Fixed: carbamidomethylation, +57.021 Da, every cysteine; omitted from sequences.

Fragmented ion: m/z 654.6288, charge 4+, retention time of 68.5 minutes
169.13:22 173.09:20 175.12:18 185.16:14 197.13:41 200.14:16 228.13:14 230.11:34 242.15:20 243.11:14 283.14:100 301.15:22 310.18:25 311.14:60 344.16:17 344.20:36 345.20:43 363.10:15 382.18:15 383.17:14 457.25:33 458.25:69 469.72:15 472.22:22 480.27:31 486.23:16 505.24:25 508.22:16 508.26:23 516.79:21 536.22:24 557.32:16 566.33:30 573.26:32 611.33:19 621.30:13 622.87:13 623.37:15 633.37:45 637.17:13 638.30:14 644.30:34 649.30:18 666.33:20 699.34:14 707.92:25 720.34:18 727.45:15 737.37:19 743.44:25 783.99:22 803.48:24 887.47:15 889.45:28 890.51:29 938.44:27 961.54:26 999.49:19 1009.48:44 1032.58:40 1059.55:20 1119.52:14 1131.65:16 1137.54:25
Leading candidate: SDCVSKLVKIAGIIVAASGISAKATR (confidence 90%)
Formula: C113H203N33O35S | Theoretical neutral mass: 2614.4840 Da | Mass error: +0.8 ppm
Ions assigned:
m/z 175.12: y1
m/z 633.37: y6
m/z 803.48: y8
m/z 890.51: y9
m/z 961.54: y10
m/z 1032.58: y11
m/z 516.79: y11 2+
m/z 1131.65: y12
m/z 566.33: y12 2+
m/z 622.87: y13 2+
m/z 707.92: y15 2+
m/z 743.44: y16 2+
m/z 363.10: b3
m/z 889.45: b8
m/z 557.32: y12-H2O 2+
m/z 230.11: internal-AAS
m/z 242.15: internal-IAG
m/z 623.37: y13 2+ M+1

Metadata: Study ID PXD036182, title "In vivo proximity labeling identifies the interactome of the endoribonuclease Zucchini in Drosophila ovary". Species: Drosophila melanogaster. Sample details: material: ovary; genotype: transgenic Zucchini-TurboID; treatment: bait: Zucchini-TurboID; extract: streptavidin-enriched biotinylated peptides. Cleaved with trypsin. Spectra were recorded on Orbitrap Eclipse using HCD fragmentation.